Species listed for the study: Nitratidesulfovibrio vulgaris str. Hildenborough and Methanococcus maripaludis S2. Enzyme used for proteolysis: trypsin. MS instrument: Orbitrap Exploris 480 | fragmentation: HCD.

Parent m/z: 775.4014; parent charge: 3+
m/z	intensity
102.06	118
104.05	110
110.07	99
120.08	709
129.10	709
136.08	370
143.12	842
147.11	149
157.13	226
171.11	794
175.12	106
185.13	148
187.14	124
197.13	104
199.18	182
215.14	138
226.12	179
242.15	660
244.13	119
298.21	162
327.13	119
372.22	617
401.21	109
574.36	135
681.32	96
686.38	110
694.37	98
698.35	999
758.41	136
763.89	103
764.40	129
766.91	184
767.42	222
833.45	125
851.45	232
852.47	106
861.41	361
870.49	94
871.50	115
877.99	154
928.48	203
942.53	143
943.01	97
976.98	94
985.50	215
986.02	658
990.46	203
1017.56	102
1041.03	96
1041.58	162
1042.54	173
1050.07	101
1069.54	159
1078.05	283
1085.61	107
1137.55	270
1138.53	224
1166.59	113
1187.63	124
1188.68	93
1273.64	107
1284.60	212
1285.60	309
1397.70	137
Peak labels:
y1 +K 147.11
y3 +PQ 372.22
y4++ +D 244.13
y6 +PN 698.35
y7 +Y 861.41
y8 +E 990.46
y10 +FF 1284.60
y11 +L 1397.70
y16++ 985.50
b2 +AV 171.11
b3 +A 242.15
b17++ 976.98
y1-H2O 129.10
y6-NH3 681.32
a2 143.12
AI-CO internal 157.13
AI internal 185.13
TI-CO internal 187.14
TI-H2O internal 197.13
TI internal 215.14
PQ internal 226.12
PND internal 327.13
AIDT internal 401.21
imm E 102.06
imm F 120.08
imm Y 136.08
y10 isotope 1285.60
Proposed peptides:
- AVAIDTIDKLFFEYPNDPQK: 0.99
Modifications: none
Elemental formula: C108H162N24O33
Backbone bonds with an ion: 11 of 19
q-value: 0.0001
Organism: Methanococcus maripaludis
Neutral mass: 2323.182 Da
Residues whose order the peaks leave open: A1-V2, D5-K9, P15-N16, P18-Q19